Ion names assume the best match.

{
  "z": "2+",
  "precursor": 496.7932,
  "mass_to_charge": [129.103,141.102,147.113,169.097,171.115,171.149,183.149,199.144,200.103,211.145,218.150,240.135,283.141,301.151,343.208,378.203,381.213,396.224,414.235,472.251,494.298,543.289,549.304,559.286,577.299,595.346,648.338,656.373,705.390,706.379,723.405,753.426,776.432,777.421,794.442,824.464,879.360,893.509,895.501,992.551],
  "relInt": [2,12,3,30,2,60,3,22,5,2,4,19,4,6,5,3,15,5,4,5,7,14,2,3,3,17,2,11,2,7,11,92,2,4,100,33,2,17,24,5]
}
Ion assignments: y1 (147.113), y2 (218.150), y3 (381.213), y4 (494.298), y5 (595.346), y6 (723.405), y7 (794.442), y8 (893.509), b2 (199.144), y1-H2O (129.103), y6-H2O (705.390), y6-NH3 (706.379), y7-H2O (776.432), y7-NH3 (777.421), a2 (171.149), int(AQ) (200.103), int(AQT-H2O) (283.141), int(AQT) (301.151), int(TLY) (378.203), int(AQTL) (414.235)
Peptide: VVAQTLYAK (0.99)
Modifications: none
Precursor error: +1.6 ppm
Matched intensity: 52%
Protein: Gephyrin (LOC113502955, A0A7E5WIB2)
Location: 229-237
Taxon: Trichoplusia ni
Neutral mass: 991.572 Da
Order not shown by the fragments: none

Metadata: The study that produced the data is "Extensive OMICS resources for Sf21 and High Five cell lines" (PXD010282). The study's record names Spodoptera frugiperda and Trichoplusia ni. Experimental condition: strain: High Five; material: cells; extract: tryptic peptides, high pH reversed-phase prefractionated; method: MaxQuant Andromeda peak list, HCD FTMS. Proteolysis: trypsin. Processing: isotope clusters collapsed and converted to charge 1; other peaks left as measured.